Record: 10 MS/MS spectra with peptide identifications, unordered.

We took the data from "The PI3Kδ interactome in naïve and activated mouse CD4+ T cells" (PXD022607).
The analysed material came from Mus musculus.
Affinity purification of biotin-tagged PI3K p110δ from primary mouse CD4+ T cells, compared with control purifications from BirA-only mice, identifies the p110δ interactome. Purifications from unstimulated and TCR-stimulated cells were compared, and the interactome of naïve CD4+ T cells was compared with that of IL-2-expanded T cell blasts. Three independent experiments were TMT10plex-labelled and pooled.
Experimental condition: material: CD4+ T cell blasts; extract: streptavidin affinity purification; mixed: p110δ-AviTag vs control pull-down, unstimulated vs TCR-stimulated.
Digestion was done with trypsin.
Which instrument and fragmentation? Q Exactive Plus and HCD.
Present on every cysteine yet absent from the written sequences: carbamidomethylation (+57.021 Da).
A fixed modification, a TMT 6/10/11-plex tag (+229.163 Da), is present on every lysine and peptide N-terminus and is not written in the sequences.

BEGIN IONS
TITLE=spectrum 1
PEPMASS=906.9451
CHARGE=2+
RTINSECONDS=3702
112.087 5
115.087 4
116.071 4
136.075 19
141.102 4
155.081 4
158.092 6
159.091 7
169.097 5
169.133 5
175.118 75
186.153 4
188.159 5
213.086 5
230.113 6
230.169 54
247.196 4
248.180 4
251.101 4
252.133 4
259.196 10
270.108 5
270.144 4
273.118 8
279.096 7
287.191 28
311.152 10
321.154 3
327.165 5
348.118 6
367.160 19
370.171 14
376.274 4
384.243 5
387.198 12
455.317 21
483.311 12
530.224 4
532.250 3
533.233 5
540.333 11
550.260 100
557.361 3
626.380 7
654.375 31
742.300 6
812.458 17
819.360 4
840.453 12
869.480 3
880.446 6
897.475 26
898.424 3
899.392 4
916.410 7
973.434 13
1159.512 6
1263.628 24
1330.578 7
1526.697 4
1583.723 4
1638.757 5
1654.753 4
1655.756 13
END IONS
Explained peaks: 175.118 is y1, 387.198 is y3, 550.260 is y4, 819.360 is y7, 916.410 is y8, 973.434 is y9, 1159.512 is y10, 1330.578 is y12, 1526.697 is y14, 287.191 is b1, 384.243 is b2, 483.311 is b3, 540.333 is b4, 654.375 is b5, 840.453 is b6, 897.475 is b7, 1263.628 is b11, 1638.757 is b14, 158.092 is y1-NH3, 273.118 is y2-NH3, 370.171 is y3-NH3, 532.250 is y4-H2O, 533.233 is y4-NH3, 899.392 is y8-NH3, 880.446 is b7-NH3, 259.196 is a1, 455.317 is a3, 626.380 is a5, 812.458 is a6, 869.480 is a7, 898.424 is parent-NH3++, 155.081 is int GP, 213.086 is int PD, 251.101 is int DY-CO, 252.133 is int GPP, 270.108 is int PGD, 279.096 is int DY, 367.160 is int PPGD, 530.224 is int PPGDY, 112.087 is immonium R-NH3, 136.075 is immonium Y, 159.091 is immonium W, 230.169 is tag ion
Matches:
* GPVGNWGPPGDYPDR: 0.99
Elemental formula: C79[13C]4H118N21[15N]O24
Intensity explained: 86%

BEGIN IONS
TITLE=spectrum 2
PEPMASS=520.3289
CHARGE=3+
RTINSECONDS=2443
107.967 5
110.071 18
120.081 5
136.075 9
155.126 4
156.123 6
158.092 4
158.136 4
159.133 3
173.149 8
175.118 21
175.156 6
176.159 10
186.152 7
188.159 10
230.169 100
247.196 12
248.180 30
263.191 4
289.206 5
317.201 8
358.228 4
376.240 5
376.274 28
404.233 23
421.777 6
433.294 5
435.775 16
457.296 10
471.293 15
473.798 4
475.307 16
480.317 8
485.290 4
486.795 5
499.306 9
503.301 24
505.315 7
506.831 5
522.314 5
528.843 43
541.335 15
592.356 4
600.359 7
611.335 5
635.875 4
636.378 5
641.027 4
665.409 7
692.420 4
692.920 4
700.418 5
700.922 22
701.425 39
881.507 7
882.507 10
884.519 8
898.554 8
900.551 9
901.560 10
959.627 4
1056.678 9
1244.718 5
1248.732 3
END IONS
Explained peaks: 376.274 is y1, 505.315 is y2, 959.627 is y4, 480.317 is y4++, 1056.678 is y5, 528.843 is y5++, 317.201 is b1, 404.233 is b2, 503.301 is b3, 600.359 is b4, 592.356 is b7++, 485.290 is b3-H2O, 289.206 is a1, 376.240 is a2, 475.307 is a3, 230.169 is tag ion
Matches:
* SSVPPKEK: 0.99
Elemental formula: C62[13C]12H126N13[15N]3O19
Intensity explained: 41%

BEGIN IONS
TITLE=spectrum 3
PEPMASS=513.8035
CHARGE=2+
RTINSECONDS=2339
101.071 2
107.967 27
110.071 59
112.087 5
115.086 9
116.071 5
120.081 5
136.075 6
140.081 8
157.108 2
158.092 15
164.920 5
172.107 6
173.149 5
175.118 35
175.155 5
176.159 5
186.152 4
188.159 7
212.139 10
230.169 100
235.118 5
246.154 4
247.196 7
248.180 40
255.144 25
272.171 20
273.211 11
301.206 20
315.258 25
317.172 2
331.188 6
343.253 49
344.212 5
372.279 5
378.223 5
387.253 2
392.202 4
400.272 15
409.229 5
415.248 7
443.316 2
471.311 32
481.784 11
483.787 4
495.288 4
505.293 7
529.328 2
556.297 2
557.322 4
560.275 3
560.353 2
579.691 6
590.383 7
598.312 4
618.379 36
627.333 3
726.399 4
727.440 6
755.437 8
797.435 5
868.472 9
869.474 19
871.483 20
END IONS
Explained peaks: 175.118 is y1, 272.171 is y2, 409.229 is y3, 556.297 is y4, 627.333 is y5, 726.399 is y6, 301.206 is b1, 400.272 is b2, 471.311 is b3, 618.379 is b4, 755.437 is b5, 378.223 is b5++, 157.108 is y1-H2O, 158.092 is y1-NH3, 255.144 is y2-NH3, 392.202 is y3-NH3, 273.211 is a1, 372.279 is a2, 443.316 is a3, 590.383 is a4, 727.440 is a5, 505.293 is parent-NH3++, 235.118 is int HP, 110.071 is immonium H, 112.087 is immonium R-NH3, 120.081 is immonium F, 230.169 is tag ion
Matches:
* AVAFHPR: 0.99
Elemental formula: C45[13C]4H76N13[15N]O10
Intensity explained: 56%

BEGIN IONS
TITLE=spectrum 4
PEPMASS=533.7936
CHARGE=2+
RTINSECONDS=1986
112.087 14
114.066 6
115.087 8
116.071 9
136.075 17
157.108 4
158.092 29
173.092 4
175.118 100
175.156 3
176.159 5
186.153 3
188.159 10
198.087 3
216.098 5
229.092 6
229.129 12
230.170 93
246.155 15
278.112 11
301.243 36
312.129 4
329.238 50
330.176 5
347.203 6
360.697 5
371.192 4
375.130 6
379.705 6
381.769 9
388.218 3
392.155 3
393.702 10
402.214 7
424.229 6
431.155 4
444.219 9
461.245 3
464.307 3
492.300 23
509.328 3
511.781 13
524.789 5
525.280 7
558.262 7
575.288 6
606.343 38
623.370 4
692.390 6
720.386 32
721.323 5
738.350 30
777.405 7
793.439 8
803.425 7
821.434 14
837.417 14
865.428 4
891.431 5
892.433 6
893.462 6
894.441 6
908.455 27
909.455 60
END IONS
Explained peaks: 175.118 is y1, 246.155 is y2, 347.203 is y3, 461.245 is y4, 575.288 is y5, 738.350 is y6, 329.238 is b1, 492.300 is b2, 606.343 is b3, 720.386 is b4, 821.434 is b5, 157.108 is y1-H2O, 158.092 is y1-NH3, 229.129 is y2-NH3, 330.176 is y3-NH3, 444.219 is y4-NH3, 558.262 is y5-NH3, 721.323 is y6-NH3, 803.425 is b5-H2O, 301.243 is a1, 464.307 is a2, 692.390 is a4, 793.439 is a5, 524.789 is parent-H2O++, 525.280 is parent-NH3++, 173.092 is int TA, 198.087 is int NT-H2O, 216.098 is int NT, 229.092 is int NN, 278.112 is int YN, 392.155 is int YNN, 112.087 is immonium R-NH3, 136.075 is immonium Y, 230.170 is tag ion
Matches:
* VYNNTAR: 0.99
Elemental formula: C43[13C]4H76N13[15N]O14
Intensity explained: 70%

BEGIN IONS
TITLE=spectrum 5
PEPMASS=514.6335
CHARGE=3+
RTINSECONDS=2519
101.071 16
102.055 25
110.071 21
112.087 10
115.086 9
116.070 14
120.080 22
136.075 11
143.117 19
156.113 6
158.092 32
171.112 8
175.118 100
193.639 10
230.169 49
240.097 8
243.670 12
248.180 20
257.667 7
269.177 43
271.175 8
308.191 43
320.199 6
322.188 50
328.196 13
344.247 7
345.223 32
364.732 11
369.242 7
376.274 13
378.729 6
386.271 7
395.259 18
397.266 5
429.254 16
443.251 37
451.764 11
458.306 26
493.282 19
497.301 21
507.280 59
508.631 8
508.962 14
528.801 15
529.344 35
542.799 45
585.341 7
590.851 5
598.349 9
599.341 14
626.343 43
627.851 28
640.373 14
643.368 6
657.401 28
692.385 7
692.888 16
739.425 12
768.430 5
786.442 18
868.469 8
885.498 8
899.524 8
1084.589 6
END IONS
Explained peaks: 175.118 is y1, 345.223 is y3, 458.306 is y4, 529.344 is y5, 657.401 is y6, 786.442 is y7, 899.524 is y8, 386.271 is b1, 193.639 is b1++, 257.667 is b2++, 643.368 is b3, 322.188 is b3++, 378.729 is b4++, 885.498 is b5, 443.251 is b5++, 507.280 is b6++, 1084.589 is b7, 542.799 is b7++, 599.341 is b8++, 627.851 is b9++, 158.092 is y1-NH3, 271.175 is y2-NH3, 328.196 is y3-NH3, 640.373 is y6-NH3, 768.430 is y7-H2O, 497.301 is b2-NH3, 626.343 is b3-NH3, 739.425 is b4-NH3, 868.469 is b5-NH3, 508.631 is parent-H2O+++, 508.962 is parent-NH3+++, 143.117 is int LG-CO, 171.112 is int LG, 101.071 is immonium Q, 102.055 is immonium E, 112.087 is immonium R-NH3, 230.169 is tag ion
Matches:
* RQELEQALGIR: 0.99
Elemental formula: C63[13C]4H117N20[15N]O20
Intensity explained: 69%

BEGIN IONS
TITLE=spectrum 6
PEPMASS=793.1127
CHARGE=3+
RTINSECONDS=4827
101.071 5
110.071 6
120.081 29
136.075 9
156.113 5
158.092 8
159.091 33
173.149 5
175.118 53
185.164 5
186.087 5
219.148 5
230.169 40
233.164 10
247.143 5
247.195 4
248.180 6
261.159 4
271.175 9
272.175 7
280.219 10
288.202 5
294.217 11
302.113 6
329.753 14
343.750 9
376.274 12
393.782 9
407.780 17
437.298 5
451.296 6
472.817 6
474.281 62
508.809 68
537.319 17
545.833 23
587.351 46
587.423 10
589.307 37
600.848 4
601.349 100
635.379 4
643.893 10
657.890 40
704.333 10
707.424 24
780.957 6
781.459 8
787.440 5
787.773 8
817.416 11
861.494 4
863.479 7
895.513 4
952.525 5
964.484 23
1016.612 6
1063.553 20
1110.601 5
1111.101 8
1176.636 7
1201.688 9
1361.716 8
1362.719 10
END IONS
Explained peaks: 175.118 is y1, 288.202 is y2, 474.281 is y3, 589.307 is y4, 704.333 is y5, 817.416 is y6, 964.484 is y7, 1063.553 is y8, 1176.636 is y9, 1361.716 is y11, 587.423 is b1, 294.217 is b1++, 343.750 is b2++, 407.780 is b3++, 451.296 is b4++, 1016.612 is b5, 508.809 is b5++, 537.319 is b6++, 1201.688 is b7, 601.349 is b7++, 657.890 is b8++, 707.424 is b9++, 780.957 is b10++, 952.525 is b13++, 158.092 is y1-NH3, 271.175 is y2-NH3, 787.440 is parent-NH3+++, 186.087 is int GQ, 219.148 is int VF-CO, 233.164 is int FI-CO, 247.143 is int VF, 261.159 is int FI, 302.113 is int DW, 101.071 is immonium Q, 120.081 is immonium F, 159.091 is immonium W, 230.169 is tag ion, 781.459 is b10++ isotope, 787.773 is parent-NH3+++ isotope, 1362.719 is y11 isotope
Matches:
* KVQSDGQIVFIDDWIR: 0.99
Elemental formula: C103[13C]8H175N25[15N]2O30
Intensity explained: 78%

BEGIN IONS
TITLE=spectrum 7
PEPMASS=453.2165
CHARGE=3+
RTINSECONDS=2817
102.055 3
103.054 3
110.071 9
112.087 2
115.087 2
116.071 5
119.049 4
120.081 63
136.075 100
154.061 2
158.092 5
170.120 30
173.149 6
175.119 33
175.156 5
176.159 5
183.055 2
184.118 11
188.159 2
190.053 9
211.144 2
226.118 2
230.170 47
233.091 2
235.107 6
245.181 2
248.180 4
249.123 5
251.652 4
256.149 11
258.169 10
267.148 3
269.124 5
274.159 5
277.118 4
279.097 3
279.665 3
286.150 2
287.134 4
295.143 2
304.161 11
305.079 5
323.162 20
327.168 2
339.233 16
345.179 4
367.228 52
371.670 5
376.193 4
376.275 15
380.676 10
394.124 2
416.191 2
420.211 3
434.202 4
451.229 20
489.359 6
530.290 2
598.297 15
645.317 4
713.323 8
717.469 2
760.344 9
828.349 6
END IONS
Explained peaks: 175.119 is y1, 304.161 is y2, 451.229 is y3, 226.118 is y3++, 598.297 is y4, 713.323 is y5, 828.349 is y6, 367.228 is b1, 184.118 is b1++, 530.290 is b2, 645.317 is b3, 323.162 is b3++, 760.344 is b4, 380.676 is b4++, 158.092 is y1-NH3, 286.150 is y2-H2O, 287.134 is y2-NH3, 434.202 is y3-NH3, 371.670 is b4-H2O++, 339.233 is a1, 249.123 is int FE-CO, 267.148 is int FF-CO, 277.118 is int FE, 279.097 is int YD, 295.143 is int FF, 394.124 is int YDD, 102.055 is immonium E, 110.071 is immonium H, 112.087 is immonium R-NH3, 120.081 is immonium F, 136.075 is immonium Y, 230.170 is tag ion
Matches:
* HYDDFFER: 0.99
Elemental formula: C60[13C]4H85N14[15N]O18
Intensity explained: 74%

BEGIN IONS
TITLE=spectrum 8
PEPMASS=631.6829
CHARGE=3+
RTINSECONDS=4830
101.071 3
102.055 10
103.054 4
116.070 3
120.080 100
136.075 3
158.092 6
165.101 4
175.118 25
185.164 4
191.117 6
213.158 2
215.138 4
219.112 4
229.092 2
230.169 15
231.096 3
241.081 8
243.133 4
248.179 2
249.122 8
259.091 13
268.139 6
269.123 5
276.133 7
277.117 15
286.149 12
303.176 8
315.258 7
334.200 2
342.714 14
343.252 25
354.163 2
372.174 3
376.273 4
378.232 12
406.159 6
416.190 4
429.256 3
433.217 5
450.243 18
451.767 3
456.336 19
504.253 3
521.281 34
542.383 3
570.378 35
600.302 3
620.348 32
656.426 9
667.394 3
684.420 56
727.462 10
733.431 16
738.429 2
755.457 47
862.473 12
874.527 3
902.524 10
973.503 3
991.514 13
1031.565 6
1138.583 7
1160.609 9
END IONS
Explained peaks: 175.118 is y1, 303.176 is y2, 450.243 is y3, 521.281 is y4, 620.348 is y5, 733.431 is y6, 862.473 is y7, 991.514 is y8, 1138.583 is y9, 343.252 is b1, 456.336 is b2, 570.378 is b3, 684.420 is b4, 755.457 is b5, 902.524 is b6, 1031.565 is b7, 1160.609 is b8, 158.092 is y1-NH3, 286.149 is y2-NH3, 433.217 is y3-NH3, 504.253 is y4-NH3, 973.503 is y8-H2O, 667.394 is b4-NH3, 738.429 is b5-NH3, 315.258 is a1, 542.383 is a3, 656.426 is a4, 727.462 is a5, 874.527 is a6, 185.164 is int LV-CO, 191.117 is int AF-CO, 213.158 is int LV, 215.138 is int EL-CO, 219.112 is int AF, 229.092 is int NN, 231.096 is int EE-CO, 241.081 is int EE-H2O, 243.133 is int EL, 249.122 is int FE-CO, 259.091 is int EE, 276.133 is int FQ, 277.117 is int FE, 354.163 is int EEL-H2O, 372.174 is int EEL, 406.159 is int FEE, 101.071 is immonium Q, 102.055 is immonium E, 120.080 is immonium F, 230.169 is tag ion
Matches:
* LLNNAFEELVAFQR: 0.99
Elemental formula: C84[13C]4H138N21[15N]O24
Intensity explained: 90%

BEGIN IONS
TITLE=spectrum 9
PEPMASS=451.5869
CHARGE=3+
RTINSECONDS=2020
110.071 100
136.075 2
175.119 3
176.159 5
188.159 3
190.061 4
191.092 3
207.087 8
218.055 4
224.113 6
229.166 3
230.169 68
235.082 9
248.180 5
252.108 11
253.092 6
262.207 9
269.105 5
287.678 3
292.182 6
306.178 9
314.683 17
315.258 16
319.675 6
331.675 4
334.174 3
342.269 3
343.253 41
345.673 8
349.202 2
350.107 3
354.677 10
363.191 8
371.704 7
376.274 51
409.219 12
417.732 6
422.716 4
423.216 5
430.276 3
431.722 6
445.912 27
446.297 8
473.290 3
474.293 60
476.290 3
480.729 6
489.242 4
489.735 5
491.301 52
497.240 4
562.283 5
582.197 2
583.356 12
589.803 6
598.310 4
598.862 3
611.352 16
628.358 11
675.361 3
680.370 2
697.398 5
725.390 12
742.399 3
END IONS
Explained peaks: 376.274 is y1, 491.301 is y2, 628.358 is y3, 314.683 is y3++, 742.399 is y4, 371.704 is y4++, 343.253 is b1, 474.293 is b2, 611.352 is b3, 306.178 is b3++, 725.390 is b4, 489.242 is b6++, 473.290 is y2-H2O, 363.191 is y4-NH3++, 431.722 is y5-NH3++, 497.240 is y6-NH3++, 423.216 is b5-NH3++, 480.729 is b6-NH3++, 315.258 is a1, 446.297 is a2, 583.356 is a3, 697.398 is a4, 445.912 is parent-NH3+++, 224.113 is int HN-CO, 252.108 is int HN, 253.092 is int HD, 269.105 is int MH, 110.071 is immonium H, 230.169 is tag ion
Matches:
* IMHNHDK: 0.99
Elemental formula: C53[13C]8H99N15[15N]2O15S
Intensity explained: 78%

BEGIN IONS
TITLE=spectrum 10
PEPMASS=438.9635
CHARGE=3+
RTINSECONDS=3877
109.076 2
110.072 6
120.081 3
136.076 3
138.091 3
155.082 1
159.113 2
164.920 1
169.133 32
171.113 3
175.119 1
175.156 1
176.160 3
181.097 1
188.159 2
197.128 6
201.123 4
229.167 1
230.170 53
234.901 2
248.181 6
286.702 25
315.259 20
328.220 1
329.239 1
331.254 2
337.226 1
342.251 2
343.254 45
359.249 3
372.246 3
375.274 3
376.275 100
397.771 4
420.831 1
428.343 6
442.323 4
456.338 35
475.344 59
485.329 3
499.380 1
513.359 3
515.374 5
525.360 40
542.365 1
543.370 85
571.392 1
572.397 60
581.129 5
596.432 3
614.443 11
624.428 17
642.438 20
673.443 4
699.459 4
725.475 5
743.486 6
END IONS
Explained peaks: 376.275 is y1, 475.344 is y2, 572.397 is y3, 286.702 is y3++, 673.443 is y4, 337.226 is y4++, 343.254 is b1, 456.338 is b2, 543.370 is b3, 642.438 is b4, 743.486 is b5, 359.249 is y1-NH3, 328.220 is y4-H2O++, 525.360 is b3-H2O, 624.428 is b4-H2O, 725.475 is b5-H2O, 315.259 is a1, 428.343 is a2, 515.374 is a3, 614.443 is a4, 169.133 is int PV-CO, 197.128 is int PV, 201.123 is int IS, 230.170 is tag ion
Matches:
* IISVTPVK: 0.99
Elemental formula: C56[13C]8H113N11[15N]2O15
Intensity explained: 88%